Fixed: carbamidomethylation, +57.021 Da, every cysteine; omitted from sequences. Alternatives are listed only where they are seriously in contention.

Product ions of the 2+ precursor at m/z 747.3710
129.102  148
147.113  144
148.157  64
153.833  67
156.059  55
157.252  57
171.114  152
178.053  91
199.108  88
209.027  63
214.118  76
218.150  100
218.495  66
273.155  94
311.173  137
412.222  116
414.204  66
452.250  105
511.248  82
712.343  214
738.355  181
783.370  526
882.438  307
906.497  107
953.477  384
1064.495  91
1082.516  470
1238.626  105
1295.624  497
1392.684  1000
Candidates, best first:
1) TPGK(+27.99)EAVAMESFAK (strong)
PTMs: formylation on K4
Chemical formula: C65H104N16O22S
Explained intensity: 80%
Cleavages seen: 9 of 13
Protein match: T-complex protein 1 subunit beta (Cct2, P80314)
Position in protein: 428-441
Taxon: Mus musculus
Observed mass: 1492.727 Da
Residues whose order the peaks leave open: G3-K4, A8-E10, S11-F12
Ion assignments: y1 (147.113) | y2 (218.150) | y4 (452.250) | y7 (783.370) | y8 (882.438) | y9 (953.477) | y10 (1082.516) | y12 (1295.624) | y13 (1392.684) | b2 (199.108) | b4 (412.222) | y1-H2O (129.102) | a2 (171.114) | prec-H2O^2+ (738.355) | int(GK(+27.99)) (214.118) | int(PGK(+27.99)) (311.173) | int(PGK(+27.99)EA) (511.248)

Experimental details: The sample derives from Mus musculus. Sample conditions: strain: GC-1 spermatogonial cell line; material: cell lysate; genotype: Flag-SENP8 overexpression; extract: anti-Flag immunoprecipitation, in-gel digest. Protein cleavage by trypsin. MS/MS acquired on Orbitrap Fusion Lumos. The peak lists were processed by MaxQuant, which moves fragments of known charge to their 1+ m/z.